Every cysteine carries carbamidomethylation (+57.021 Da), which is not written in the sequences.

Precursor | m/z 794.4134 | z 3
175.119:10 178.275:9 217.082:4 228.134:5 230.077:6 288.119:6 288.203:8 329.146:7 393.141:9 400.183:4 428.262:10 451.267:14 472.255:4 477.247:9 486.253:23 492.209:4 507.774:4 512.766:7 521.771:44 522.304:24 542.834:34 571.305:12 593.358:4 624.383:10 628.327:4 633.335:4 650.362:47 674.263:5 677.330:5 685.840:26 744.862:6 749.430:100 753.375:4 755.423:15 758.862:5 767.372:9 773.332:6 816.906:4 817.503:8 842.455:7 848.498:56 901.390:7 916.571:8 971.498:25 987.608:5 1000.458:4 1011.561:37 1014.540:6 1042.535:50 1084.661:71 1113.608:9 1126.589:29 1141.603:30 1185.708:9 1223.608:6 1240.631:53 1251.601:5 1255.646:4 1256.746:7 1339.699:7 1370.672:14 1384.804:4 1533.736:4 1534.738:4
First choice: TK(+42.01)RPVMSEAVNDYVVQAYIR (confidence 80%); alternatively (+42.01)-TKRPVMSEAVNDYVVQAYIR (confidence 5%)
Positional isomers that this scan does not fully resolve.
Protein: DNA replication licensing factor MCM7 (MCM7, P38132); Neutral mass: 2380.218 Da
Peak assignments (top candidate): 749.430 -> y6, 848.498 -> y7, 1240.631 -> y10, 1042.535 -> b9, 650.362 -> y5, 521.771 -> b9²⁺, 1011.561 -> y8, 1141.603 -> b10, 1126.589 -> y9, 685.840 -> b12²⁺, 971.498 -> b8, 522.304 -> y4, 486.253 -> b8²⁺, 755.423 -> b6, 1370.672 -> b12, 451.267 -> y3, 571.305 -> b10²⁺, 624.383 -> b5, 175.119 -> y1, 428.262 -> b3, 767.372 -> b13²⁺, 477.247 -> b8-H2O²⁺, 1113.608 -> a10, 393.141 -> int. NDY, 288.203 -> y2, 842.455 -> b7, 1339.699 -> y11, 512.766 -> b9-H2O²⁺, 329.146 -> int. VND, 1223.608 -> y10-NH3, 230.077 -> int. ND, 1014.540 -> a9, 288.119 -> int. SEA, 228.134 -> int. VQ, 677.330 -> b12-NH3²⁺, 758.862 -> b13-NH3²⁺, 1255.646 -> b11, 628.327 -> b11²⁺, 400.183 -> int. AVND, 633.335 -> y5-NH3, 217.082 -> int. SE, 1534.738 -> b13 M+1, 492.209 -> int. VNDY, 1533.736 -> b13, 816.906 -> b14²⁺

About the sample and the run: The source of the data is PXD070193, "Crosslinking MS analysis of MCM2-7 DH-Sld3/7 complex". Source organism: Saccharomyces cerevisiae. Sample details: run type: fraction series; material: purified MCM2-7 double hexamer-Sld3/Sld7 protein complex; treatment: BS3 crosslinking; dose: 5 mM BS3; extract: tryptic peptides, size exclusion enriched crosslinked peptides; fraction: SEC fraction 7. The peptides result from digestion with trypsin. Acquired on Orbitrap Fusion Lumos.